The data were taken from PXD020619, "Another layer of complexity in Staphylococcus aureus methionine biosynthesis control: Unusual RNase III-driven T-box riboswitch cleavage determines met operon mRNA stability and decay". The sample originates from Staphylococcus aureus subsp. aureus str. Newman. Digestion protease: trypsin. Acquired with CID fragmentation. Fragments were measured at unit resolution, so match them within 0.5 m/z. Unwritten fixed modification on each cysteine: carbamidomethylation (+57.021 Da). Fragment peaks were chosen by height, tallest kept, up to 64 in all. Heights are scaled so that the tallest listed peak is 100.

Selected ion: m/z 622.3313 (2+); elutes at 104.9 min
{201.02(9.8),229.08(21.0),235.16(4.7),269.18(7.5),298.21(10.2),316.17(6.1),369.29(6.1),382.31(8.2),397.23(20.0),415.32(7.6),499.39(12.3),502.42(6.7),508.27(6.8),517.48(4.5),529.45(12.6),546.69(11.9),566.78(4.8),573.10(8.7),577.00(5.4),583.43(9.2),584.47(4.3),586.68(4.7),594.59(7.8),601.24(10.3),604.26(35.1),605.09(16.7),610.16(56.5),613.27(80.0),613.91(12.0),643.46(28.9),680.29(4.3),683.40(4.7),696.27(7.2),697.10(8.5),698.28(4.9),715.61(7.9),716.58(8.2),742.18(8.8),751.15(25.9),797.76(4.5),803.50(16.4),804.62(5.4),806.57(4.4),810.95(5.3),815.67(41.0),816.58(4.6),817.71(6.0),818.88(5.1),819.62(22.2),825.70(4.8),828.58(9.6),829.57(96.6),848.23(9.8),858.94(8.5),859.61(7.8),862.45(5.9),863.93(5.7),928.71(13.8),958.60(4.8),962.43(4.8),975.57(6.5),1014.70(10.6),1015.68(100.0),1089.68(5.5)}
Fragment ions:
m/z 1015.68: y8
m/z 829.57: y6
m/z 613.27: p-H2O^2+
m/z 643.46: y5
m/z 229.08: b2
m/z 397.23: b4-H2O
m/z 928.71: y7
m/z 529.45: y4
m/z 499.39: y8-H2O^2+
m/z 298.21: b3-H2O
m/z 583.43: b5-H2O
m/z 573.10: y9^2+
m/z 382.31: y3
m/z 415.32: b4
m/z 269.18: y2
m/z 975.57: b8
m/z 316.17: b3
m/z 862.45: b7
m/z 1089.68: b9
m/z 958.60: b8-NH3
m/z 584.47: b5-H2O isotope
Match: VESVWNFINK[Label:13C(6)15N(2)], probability 99%
Elemental formula: C52[13C]6H86N12[15N]2O16; Error: -0.6 ppm; Explained intensity: 50%; Backbone bonds with an ion: 9 of 9; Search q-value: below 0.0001; Organism: Staphylococcus aureus; Observed mass: 1242.648 Da; Order not shown by the fragments: none